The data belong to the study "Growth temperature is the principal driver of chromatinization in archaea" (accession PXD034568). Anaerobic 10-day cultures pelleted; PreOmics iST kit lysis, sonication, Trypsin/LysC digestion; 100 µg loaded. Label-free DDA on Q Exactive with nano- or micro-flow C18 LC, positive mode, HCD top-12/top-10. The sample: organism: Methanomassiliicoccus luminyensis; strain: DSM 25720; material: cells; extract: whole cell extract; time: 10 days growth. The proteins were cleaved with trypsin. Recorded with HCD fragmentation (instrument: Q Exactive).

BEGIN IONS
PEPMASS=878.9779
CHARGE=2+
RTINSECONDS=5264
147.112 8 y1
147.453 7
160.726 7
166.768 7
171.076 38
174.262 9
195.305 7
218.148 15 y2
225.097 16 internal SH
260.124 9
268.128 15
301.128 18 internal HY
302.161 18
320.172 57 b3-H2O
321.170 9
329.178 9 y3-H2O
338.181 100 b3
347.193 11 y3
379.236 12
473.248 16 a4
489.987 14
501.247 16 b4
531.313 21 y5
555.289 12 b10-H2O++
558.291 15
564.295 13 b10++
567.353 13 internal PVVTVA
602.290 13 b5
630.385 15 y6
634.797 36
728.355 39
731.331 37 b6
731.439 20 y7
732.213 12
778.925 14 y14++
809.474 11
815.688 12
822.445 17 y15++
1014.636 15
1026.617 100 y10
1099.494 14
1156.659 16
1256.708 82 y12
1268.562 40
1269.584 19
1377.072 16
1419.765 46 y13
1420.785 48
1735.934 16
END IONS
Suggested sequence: ISHYTEPVVTVALEAK (99%)
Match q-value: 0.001 | Stretches of unproven order: P7-V9, A12-L13